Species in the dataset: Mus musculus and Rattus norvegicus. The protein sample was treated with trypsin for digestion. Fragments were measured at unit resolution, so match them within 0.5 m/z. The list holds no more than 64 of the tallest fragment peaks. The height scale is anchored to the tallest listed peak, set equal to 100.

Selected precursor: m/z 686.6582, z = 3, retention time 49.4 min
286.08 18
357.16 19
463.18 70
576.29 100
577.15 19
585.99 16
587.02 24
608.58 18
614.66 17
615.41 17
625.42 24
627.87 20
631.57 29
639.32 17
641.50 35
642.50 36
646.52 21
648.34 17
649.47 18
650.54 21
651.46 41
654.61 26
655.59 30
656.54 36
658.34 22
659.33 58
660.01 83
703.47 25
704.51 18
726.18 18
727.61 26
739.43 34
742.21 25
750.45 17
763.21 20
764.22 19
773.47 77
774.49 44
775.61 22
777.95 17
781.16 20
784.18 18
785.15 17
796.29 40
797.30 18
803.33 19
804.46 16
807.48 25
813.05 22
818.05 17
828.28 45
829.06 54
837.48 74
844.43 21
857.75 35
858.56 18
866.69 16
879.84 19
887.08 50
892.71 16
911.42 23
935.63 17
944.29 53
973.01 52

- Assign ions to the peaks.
  y_3 463.18
y_4 576.29
y_5 739.43
y_6 796.29
y_7 911.42
y_10++ 627.87
y_12++ 773.47
y_13++ 837.48
y_14++ 887.08
y_15++ 944.29
y_16++ 973.01
b_3 286.08
b_13++ 742.21
b_6-H2O 658.34
y_4 M+1 577.15
y_6 M+1 797.30

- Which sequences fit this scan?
  LGDVQYKIDDDGYLC(cam)QR - firm

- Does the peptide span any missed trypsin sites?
  1 (after K7).

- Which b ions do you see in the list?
  b3 and b13.

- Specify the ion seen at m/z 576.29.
  The peak at m/z 576.29 is assigned to y_4, which represents the last 4 residues (LCQR), charge 1+.